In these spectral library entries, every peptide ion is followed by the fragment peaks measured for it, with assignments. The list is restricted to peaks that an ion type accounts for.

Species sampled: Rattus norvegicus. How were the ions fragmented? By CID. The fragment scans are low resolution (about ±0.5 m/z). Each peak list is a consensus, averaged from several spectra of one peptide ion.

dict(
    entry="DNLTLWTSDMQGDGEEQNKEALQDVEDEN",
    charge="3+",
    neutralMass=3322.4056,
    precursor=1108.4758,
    ms2=[(720.20, 14, "y6"), (726.30, 13, "b6-NH3"), (743.30, 13, "b6"), (848.30, 16, "y7"), (961.30, 12, "y8 or b17^2+"), (1010.10, 39, "y18^2+"), (1074.10, 15, "y19^2+"), (1146.70, 10, "b20^2+"), (1182.10, 17, "b21^2+"), (1229.80, 16, "b22-H2O^2+"), (1238.70, 27, "b22^2+"), (1240.70, 29, "y22^2+"), (1282.20, 13, "y23-H2O^2+"), (1291.00, 51, "y23^2+"), (1302.80, 55, "b23^2+"), (1375.20, 13, "y24-H2O^2+"), (1384.30, 100, "y24^2+"), (1400.80, 11, "b25-H2O^2+"), (1409.80, 44, "b25^2+"), (1440.70, 29, "y25^2+"), (1474.40, 36, "b26^2+"), (1491.30, 10, "y26^2+"), (1531.80, 10, "y13 or b27^2+"), (1596.30, 33, "b28^2+")]
)
Confidence: 99%

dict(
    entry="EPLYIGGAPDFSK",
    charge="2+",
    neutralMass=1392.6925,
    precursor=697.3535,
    ms2=[(584.50, 2, "y11^2+"), (593.30, 24, "y5"), (594.40, 7, "y5 13C"), (598.30, 31, "b5-H2O"), (599.30, 9, "b5-H2O 13C"), (616.30, 4, "b5"), (655.30, 6, "b6-H2O"), (656.30, 2, "b6-H2O 13C"), (664.40, 5, "y6"), (665.40, 2, "y6 13C"), (712.30, 5, "b7-H2O"), (721.40, 11, "y7"), (722.40, 4, "y7 13C"), (778.40, 100, "y8"), (779.40, 36, "y8 13C"), (783.30, 11, "b8-H2O"), (784.30, 4, "b8-H2O 13C"), (801.40, 2, "b8"), (891.50, 34, "y9"), (892.50, 14, "y9 13C"), (1054.50, 4, "y10"), (1055.60, 2, "y10 13C")]
)
Confidence: 99%